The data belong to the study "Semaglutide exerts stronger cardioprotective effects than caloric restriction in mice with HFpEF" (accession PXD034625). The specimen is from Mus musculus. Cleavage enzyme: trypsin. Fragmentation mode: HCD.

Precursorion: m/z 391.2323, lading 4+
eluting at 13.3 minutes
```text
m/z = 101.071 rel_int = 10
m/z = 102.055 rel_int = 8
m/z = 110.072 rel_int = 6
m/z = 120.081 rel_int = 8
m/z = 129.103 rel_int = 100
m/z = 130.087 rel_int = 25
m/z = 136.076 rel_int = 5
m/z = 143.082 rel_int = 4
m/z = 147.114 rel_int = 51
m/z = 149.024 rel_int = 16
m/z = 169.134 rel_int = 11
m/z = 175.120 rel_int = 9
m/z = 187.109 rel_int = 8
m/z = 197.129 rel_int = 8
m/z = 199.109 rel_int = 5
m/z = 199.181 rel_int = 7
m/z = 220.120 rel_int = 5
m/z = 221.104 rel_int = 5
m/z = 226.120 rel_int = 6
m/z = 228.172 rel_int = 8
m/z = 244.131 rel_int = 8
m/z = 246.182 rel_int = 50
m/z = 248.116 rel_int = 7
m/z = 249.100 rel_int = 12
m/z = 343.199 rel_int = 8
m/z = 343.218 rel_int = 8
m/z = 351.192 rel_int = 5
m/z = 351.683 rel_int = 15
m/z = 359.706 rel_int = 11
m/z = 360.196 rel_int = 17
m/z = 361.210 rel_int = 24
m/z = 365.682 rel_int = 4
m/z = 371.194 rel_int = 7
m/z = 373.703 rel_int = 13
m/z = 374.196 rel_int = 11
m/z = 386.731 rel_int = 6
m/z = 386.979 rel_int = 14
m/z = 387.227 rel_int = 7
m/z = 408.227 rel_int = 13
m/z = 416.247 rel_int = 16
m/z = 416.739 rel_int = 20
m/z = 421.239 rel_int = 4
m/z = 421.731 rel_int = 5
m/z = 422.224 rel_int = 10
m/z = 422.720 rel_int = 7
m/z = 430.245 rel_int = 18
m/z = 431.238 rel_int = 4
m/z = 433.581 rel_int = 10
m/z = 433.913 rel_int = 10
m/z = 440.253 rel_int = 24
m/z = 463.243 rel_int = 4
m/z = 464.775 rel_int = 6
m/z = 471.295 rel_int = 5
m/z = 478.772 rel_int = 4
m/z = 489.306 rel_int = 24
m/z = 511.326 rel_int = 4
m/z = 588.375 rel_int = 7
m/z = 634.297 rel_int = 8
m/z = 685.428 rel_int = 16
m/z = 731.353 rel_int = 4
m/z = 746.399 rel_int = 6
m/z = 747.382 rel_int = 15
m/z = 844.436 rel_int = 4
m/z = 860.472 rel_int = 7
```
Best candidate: QHKEQLLPVKDVK, almost certain
Modifications: none | Chemical formula: C70H120N20O20 | Calculated monoisotopic mass: 1560.8988 Da | Precursor error: +0.8 ppm | Share of listed intensity explained: 69% | Residues the ladder does not order: Q1-L7
Interpreted peaks:
- 101.071: a(1)
- 102.055: imm(E)
- 110.072: imm(H)
- 129.103: y(1)-18
- 130.087: y(1)-17
- 147.114: y(1)
- 169.134: internal PV-28
- 197.129: internal PV
- 228.172: y(2)-18
- 244.131: internal KD
- 246.182: y(2)
- 248.116: b(2)-18
- 249.100: b(2)-17
- 343.199: y(3)-18
- 343.218: y(6)^2
- 361.210: y(3)
- 371.194: internal EQL
- 373.703: b(6)-18^2
- 374.196: b(6)-17^2
- 386.731: precursor-18^4
- 386.979: precursor-17^4
- 387.227: precursor-17^4 M+1
- 430.245: b(7)-18^2
- 440.253: internal PVKD
- 471.295: y(4)-18
- 478.772: b(8)-18^2
- 489.306: y(4)
- 511.326: y(9)-18^2
- 588.375: y(5)
- 634.297: b(5)-17
- 685.428: y(6)
- 746.399: b(6)-18
- 747.382: b(6)-17
- 860.472: b(7)-17